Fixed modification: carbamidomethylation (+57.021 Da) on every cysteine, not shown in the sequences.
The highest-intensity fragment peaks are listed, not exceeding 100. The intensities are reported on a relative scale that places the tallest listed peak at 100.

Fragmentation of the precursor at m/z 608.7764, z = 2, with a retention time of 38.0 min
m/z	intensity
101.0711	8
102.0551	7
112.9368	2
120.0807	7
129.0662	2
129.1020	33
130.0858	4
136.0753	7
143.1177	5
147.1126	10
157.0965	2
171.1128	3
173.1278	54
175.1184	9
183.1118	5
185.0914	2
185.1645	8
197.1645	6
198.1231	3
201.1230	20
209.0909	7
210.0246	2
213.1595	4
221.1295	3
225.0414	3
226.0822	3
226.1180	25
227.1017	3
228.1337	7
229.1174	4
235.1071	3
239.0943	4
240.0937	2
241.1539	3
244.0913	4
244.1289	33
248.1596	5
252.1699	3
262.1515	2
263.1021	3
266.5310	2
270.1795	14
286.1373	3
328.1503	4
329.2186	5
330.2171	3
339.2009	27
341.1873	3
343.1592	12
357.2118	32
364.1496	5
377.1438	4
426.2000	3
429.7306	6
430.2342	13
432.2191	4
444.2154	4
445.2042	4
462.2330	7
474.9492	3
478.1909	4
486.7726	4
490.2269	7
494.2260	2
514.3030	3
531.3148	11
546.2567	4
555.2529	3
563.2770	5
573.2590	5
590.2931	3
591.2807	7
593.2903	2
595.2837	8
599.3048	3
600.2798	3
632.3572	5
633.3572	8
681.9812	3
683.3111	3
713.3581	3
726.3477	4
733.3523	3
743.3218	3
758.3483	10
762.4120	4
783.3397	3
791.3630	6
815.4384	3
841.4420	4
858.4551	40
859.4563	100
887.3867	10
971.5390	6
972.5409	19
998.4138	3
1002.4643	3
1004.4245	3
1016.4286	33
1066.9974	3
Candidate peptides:
1. TVEEYYQER - very high
Chemical formula: C53H77N13O20
Calculated mass: 1215.5408 Da
Precursor mass error: -2.1 ppm
Taxon: Marchantia polymorpha
Neutral mass: 1215.538 Da
Residues the ladder does not order: T1-V2, Q7-E8
What each peak is:
a2	173.1278
y7	1016.4286
b2	201.1230
y5	758.3483
y6	887.3867
y1	175.1184
imm(Q)	101.0711
y4	595.2837
imm(E)	102.0551
imm(Y)	136.0753
b2-18	183.1118
y3	432.2191
y7-18	998.4138

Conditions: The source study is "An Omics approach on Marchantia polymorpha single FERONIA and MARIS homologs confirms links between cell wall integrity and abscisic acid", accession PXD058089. The sample originates from Marchantia polymorpha. The sample: run type: fraction series; material: thallus with rhizoids; pooled conditions: Tak-1, Tak-2, Mpfer-1, Mpmri-1; extract: strong cation exchange fractionation; fraction: SCX fraction 5. Enzymatic digestion was performed using trypsin. Instrument and fragmentation method: Q Exactive Plus, HCD.